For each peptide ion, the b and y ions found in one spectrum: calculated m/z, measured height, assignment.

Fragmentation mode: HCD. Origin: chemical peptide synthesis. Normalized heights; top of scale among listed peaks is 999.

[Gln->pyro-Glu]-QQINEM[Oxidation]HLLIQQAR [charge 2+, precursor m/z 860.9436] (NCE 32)
175.12 270 y1
240.10 290 b2
246.16 180 y2
353.18 190 b3
374.21 270 y3
467.22 210 b4
489.80 200 y8^2+
502.27 759 y4
563.31 80 y9^2+
596.27 380 b5
615.36 719 y5
627.83 30 y10^2+
684.86 140 y11^2+
728.44 999 y6
741.40 50 y12^2+
743.30 40 b6
841.53 769 y7
880.36 180 b7
978.58 589 y8
993.45 180 b8
1106.53 120 b9
1125.62 90 y9
1219.61 60 b10
1254.66 30 y10
1347.67 30 b11
1368.71 30 y11

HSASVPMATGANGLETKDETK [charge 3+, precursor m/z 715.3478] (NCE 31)
147.11 365 y1
225.10 491 b2
248.16 396 y2
290.15 555 b6^2+
296.14 111 b3
355.67 143 b7^2+
377.20 95 y3
383.17 238 b4
391.19 238 b8^2+
482.24 999 b5
492.23 270 y4
505.74 79 b11^2+
510.76 206 y9^2+
567.79 222 y10^2+
591.27 174 b13^2+
620.33 143 y5
631.81 143 y12^2+
682.34 190 y13^2+
710.33 491 b7
717.86 111 y14^2+
721.37 349 y6
781.37 301 b8
783.38 95 y15^2+
826.91 143 b17^2+
831.90 602 y16^2+
850.42 444 y7
881.44 63 y17^2+
882.41 111 b9
884.42 127 b18^2+
939.44 159 b10
960.47 127 y19^2+
963.50 79 y8
1020.52 365 y9
1134.56 412 y10
1205.60 79 y11
1262.62 333 y12
1434.71 174 y14
1662.80 95 y16

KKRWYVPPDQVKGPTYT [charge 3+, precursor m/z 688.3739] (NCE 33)
120.07 310 y1
129.10 500 b2^2+
257.20 10 b2
283.13 200 y2
300.19 10 b4^2+
381.72 100 b5^2+
413.30 60 b3
431.26 559 b6^2+
479.78 619 b7^2+
481.23 50 y4
538.25 100 y5
553.28 120 y10^2+
585.82 90 b9^2+
599.38 30 b4
601.81 999 y11^2+
649.85 130 b10^2+
666.35 280 y6
699.39 100 b11^2+
762.44 240 b5
763.44 110 b12^2+
765.41 80 y7
791.95 50 b13^2+
861.51 979 b6
891.00 50 b15^2+
893.47 50 y8
968.01 40 y16^2+
972.53 30 b16^2+
1008.50 50 y9
1105.55 160 y10
1170.64 30 b9
1202.61 130 y11
1298.70 10 b10

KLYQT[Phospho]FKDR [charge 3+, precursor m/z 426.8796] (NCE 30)
175.12 605 y1
209.62 79 y3^2+
242.19 92 b2
283.16 342 y4^2+
290.15 552 y2
405.25 158 b3
418.24 999 y3
437.69 53 y6^2+
519.23 355 y7^2+
533.31 53 b4
565.31 684 y4
575.77 263 y8^2+

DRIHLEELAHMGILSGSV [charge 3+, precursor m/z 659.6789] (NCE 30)
118.09 330 y1
205.12 410 y2
262.14 70 y3
318.18 40 b5^2+
349.17 60 y4
382.71 70 b6^2+
447.23 60 b7^2+
462.26 40 y5
503.77 30 b8^2+
522.28 80 b4
539.29 50 b9^2+
607.82 300 b10^2+
632.36 20 y7
635.36 20 b5
673.34 180 b11^2+
701.85 969 b12^2+
758.39 999 b13^2+
764.40 40 b6
814.93 519 b14^2+
858.45 170 b15^2+
886.96 330 b16^2+
893.45 70 b7
930.48 250 b17^2+
1006.53 50 b8
1077.57 130 b9
1214.63 40 b10

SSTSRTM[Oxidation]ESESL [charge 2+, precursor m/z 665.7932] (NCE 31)
132.10 280 y1
175.07 150 b2
219.13 999 y2
384.17 20 b7^2+
448.69 70 b8^2+
492.21 90 b9^2+
519.25 120 b5
556.73 140 b10^2+
600.25 120 b11^2+
620.30 70 b6
767.34 160 b7
896.38 360 b8
968.44 30 y8
983.41 260 b9
1055.47 90 y9
1112.45 699 b10
1156.52 70 y10
1199.48 130 b11

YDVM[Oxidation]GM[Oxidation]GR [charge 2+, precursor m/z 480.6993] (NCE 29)
175.12 30 y1
232.14 90 y2
279.10 999 b2
292.12 110 y5^2+
341.65 519 y6^2+
378.17 220 b3
379.18 50 y3
399.17 10 y7^2+
436.20 929 y4
525.20 50 b4
583.23 839 y5
682.30 519 y6
797.33 490 y7

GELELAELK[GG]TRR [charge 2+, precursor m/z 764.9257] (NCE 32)
175.12 519 y1
187.07 290 b2
300.16 480 b3
429.20 380 b4
494.29 70 y7^2+
542.28 90 b5
550.83 669 y8^2+
613.32 80 b6
615.35 140 y9^2+
671.89 999 y10^2+
674.41 70 y4
787.49 160 y5
987.57 150 y7
1100.65 80 y8
1354.73 200 b11

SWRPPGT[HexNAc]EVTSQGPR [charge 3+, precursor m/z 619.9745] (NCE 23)
175.12 50 y1
272.17 60 y2
272.65 50 y5^2+
274.12 210 b2
323.17 200 y6^2+
329.19 310 y3
372.70 90 y7^2+
430.22 390 b3
457.25 160 y4
544.28 609 y5
645.33 999 y6
681.35 70 b6
714.85 100 y12^2+
744.40 400 y7
792.90 200 y13^2+

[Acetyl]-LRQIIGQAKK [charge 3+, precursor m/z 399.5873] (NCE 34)
147.11 110 y1
220.63 20 b3^2+
266.17 40 y5^2+
275.21 190 y2
312.20 370 b2
322.71 10 y6^2+
346.24 180 y3
440.26 999 b3
474.30 30 y4
521.33 20 y9^2+
531.32 589 y5
553.35 699 b4
644.41 100 y6
666.43 30 b5
723.45 20 b6

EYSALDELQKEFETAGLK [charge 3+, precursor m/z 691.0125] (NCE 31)
147.11 250 y1
260.20 120 y2
293.11 140 b2
317.22 200 y3
388.26 150 y4
489.30 210 y5
511.78 100 y9^2+
575.81 40 y10^2+
618.35 200 y6
632.35 160 y11^2+
696.87 260 y12^2+
754.39 999 y13^2+
765.41 250 y7
810.93 899 y14^2+
846.45 490 y15^2+
889.96 949 y16^2+
894.46 290 y8
971.49 30 y17^2+
1022.55 200 y9
1150.61 110 y10

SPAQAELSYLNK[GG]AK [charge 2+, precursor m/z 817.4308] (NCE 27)
147.11 100 y1
185.09 230 b2
218.15 140 y2
256.13 290 b3
384.19 480 b4
455.22 360 b5
460.29 120 y3
574.33 280 y4
584.27 360 b6
687.41 330 y5
689.87 80 y11^2+
697.35 270 b7
708.86 40 b12^2+
725.39 110 y12^2+
744.38 60 b13^2+
773.91 350 y13^2+
784.38 90 b8
850.48 420 y6
937.51 989 y7
947.45 50 b9
1050.59 779 y8
1060.53 50 b10
1174.57 60 b11
1179.64 869 y9
1250.67 999 y10
1378.73 250 y11
1416.71 70 b12
1449.77 260 y12

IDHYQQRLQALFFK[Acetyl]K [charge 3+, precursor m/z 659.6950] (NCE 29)
147.11 300 y1
229.12 83 b2
317.22 300 y2
366.18 433 b3
464.29 133 y3
471.23 83 b7^2+
527.78 67 b8^2+
529.24 100 b4
591.80 183 b9^2+
596.86 100 y9^2+
611.36 150 y4
627.32 383 b10^2+
657.30 50 b5
660.89 200 y10^2+
683.86 316 b11^2+
724.44 83 y5
724.92 483 y11^2+
757.40 300 b12^2+
795.48 133 y6
806.45 999 y12^2+
830.93 166 b13^2+
874.98 283 y13^2+
915.99 67 b14^2+
923.53 33 y7
932.50 166 y14^2+
1253.64 33 b10